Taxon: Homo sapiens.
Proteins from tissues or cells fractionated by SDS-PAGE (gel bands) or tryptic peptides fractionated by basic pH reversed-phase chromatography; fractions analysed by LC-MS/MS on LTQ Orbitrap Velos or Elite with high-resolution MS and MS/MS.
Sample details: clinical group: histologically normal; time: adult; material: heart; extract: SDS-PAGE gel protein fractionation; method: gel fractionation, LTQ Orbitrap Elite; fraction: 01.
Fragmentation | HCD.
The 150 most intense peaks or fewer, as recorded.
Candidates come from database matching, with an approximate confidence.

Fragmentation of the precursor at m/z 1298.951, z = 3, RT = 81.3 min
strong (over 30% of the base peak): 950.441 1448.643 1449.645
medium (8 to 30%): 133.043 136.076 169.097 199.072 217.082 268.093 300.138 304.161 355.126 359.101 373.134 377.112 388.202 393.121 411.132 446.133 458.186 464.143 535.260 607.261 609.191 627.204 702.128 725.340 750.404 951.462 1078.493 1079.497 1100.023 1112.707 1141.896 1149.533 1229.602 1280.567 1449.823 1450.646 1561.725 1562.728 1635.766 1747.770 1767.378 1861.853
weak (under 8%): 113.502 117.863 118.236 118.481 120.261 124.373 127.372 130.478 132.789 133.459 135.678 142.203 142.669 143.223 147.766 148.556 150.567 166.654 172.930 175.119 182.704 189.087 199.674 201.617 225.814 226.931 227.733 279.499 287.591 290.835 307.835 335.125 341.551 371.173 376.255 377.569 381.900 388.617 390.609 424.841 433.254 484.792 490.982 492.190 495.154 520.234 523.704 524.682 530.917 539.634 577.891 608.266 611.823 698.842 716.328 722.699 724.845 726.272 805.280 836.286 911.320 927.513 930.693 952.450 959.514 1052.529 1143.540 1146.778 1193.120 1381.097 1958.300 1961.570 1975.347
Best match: (+43.01)-SC(+57.02)GFC(+57.02)RKEDVSGAISHLSLGEIPAMAQPFVSSEER
How sure: weak, 60%
Observed mass: 3893.831 Da
Fragment annotation: 133.043: imm. C(cam), 175.119: y1+, 304.161: y2+, 520.234: y4+, 607.261: y5+, 608.266: y5+ isotope, 716.328: y13-NH3++, 724.845: y13++, 725.340: y13++ isotope, 950.441: y8+, 1078.493: y9+, 1079.497: y9+ isotope, 1149.533: y10+, 1280.567: y11+, 1635.766: b30-H2O++